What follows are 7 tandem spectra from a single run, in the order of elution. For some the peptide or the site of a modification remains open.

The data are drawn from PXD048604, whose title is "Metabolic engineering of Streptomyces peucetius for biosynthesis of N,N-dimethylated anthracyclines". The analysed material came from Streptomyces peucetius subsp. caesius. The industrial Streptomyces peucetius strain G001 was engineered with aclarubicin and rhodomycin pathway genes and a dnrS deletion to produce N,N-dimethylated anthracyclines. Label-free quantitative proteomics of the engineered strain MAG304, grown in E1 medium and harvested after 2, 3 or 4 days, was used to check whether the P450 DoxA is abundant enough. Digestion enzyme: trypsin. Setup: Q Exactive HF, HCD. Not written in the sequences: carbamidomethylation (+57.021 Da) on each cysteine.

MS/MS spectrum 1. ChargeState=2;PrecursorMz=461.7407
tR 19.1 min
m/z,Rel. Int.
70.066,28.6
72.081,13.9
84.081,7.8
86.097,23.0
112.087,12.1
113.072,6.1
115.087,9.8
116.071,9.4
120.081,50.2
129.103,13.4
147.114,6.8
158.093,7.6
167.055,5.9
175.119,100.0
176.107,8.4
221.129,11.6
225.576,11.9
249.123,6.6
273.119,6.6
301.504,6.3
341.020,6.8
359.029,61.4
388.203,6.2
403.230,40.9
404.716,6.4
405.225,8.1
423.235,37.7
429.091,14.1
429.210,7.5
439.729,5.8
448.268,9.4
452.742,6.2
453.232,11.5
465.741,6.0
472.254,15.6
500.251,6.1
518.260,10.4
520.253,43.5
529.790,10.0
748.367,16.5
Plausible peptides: not identified
Precursor neutral mass: 921.467 Da

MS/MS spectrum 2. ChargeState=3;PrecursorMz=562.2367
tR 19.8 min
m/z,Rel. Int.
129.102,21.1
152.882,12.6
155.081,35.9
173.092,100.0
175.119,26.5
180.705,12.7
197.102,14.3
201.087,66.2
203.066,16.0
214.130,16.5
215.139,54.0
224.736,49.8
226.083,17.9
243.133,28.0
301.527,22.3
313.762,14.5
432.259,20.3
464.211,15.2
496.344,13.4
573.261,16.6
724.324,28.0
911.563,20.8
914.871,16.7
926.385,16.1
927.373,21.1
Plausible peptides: no confident match
Precursor neutral mass: 1683.688 Da

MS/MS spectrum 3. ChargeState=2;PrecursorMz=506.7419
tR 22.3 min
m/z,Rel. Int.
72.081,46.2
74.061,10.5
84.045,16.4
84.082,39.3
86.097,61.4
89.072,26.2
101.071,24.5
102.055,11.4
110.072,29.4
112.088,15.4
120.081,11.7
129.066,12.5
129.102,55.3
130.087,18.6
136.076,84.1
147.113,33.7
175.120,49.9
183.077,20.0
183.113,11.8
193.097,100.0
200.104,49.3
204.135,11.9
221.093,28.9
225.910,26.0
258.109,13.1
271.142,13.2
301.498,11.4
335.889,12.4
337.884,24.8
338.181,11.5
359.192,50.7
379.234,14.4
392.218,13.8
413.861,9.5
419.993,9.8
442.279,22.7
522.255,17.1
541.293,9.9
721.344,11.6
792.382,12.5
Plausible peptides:
#1 GYAAQYPDK 85%
#2 anything else 15%
Precursor neutral mass: 1011.469 Da
Annotated peaks: 84.05 (imm. Q-NH3); 84.08 (imm. K-NH3); 101.07 (imm. Q); 129.10 (y1-H2O); 130.09 (y1-NH3); 136.08 (imm. Y); 147.11 (y1); 193.10 (a2); 221.09 (b2); 271.14 (int AAQ); 359.19 (y3); 522.26 (y4); 721.34 (y6); 792.38 (y7)

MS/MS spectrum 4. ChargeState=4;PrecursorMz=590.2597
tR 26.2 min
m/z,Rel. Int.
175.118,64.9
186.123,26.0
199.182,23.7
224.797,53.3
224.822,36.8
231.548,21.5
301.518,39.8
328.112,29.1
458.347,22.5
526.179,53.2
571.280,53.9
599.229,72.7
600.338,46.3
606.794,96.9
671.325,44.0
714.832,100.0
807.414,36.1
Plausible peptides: no peptide assigned
Precursor neutral mass: 2357.010 Da

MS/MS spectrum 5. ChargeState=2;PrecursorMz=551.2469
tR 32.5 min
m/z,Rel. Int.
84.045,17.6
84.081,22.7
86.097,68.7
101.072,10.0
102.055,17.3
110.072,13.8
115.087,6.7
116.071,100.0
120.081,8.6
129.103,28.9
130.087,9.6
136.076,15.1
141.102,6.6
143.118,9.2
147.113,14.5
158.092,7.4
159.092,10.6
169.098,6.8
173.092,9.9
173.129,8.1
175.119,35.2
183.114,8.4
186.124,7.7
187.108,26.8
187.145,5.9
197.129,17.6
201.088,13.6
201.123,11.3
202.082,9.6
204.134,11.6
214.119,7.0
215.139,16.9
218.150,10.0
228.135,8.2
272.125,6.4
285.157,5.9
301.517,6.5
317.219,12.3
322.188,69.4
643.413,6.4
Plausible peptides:
#1 WAEQAEAEAP 55%
#2 anything else 45%
Precursor neutral mass: 1100.479 Da
Annotated peaks: 84.05 (imm. E-H2O); 101.07 (imm. Q); 102.06 (imm. E); 116.07 (y1); 159.09 (imm. W); 169.10 (y2-H2O); 187.11 (y2)

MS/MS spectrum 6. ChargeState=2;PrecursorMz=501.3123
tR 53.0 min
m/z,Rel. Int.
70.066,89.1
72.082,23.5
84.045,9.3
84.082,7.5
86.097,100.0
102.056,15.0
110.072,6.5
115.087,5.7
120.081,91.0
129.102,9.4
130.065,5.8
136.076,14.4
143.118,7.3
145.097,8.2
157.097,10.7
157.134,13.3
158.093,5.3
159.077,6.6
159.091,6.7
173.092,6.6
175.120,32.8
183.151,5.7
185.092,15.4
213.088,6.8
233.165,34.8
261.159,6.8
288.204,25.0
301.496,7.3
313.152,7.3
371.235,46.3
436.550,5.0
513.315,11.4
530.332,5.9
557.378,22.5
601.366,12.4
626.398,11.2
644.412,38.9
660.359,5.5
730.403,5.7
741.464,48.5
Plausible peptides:
#1 LFPSGLVIR 90%
Precursor neutral mass: 1000.610 Da
Annotated peaks: 70.07 (imm. P); 72.08 (imm. V); 86.10 (imm. L/I); 120.08 (imm. F); 157.10 (int PS-CO); 158.09 (y1-NH3); 175.12 (y1); 185.09 (int PS); 233.17 (a2); 261.16 (b2); 288.20 (y2); 371.24 (y7^2); 557.38 (y5); 626.40 (y6-H2O); 644.41 (y6); 741.46 (y7)

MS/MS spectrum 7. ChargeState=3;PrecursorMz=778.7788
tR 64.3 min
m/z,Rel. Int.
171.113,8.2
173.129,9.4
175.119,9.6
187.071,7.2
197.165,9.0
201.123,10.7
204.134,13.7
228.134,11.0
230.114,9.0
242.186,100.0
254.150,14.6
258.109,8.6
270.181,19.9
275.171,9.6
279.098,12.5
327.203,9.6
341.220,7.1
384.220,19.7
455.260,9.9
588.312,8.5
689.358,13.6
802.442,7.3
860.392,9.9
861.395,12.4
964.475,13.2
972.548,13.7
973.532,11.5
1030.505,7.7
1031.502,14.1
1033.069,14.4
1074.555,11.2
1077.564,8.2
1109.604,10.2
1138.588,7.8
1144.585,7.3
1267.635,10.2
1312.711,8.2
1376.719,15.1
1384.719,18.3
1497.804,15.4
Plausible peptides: not identified
Precursor neutral mass: 2333.315 Da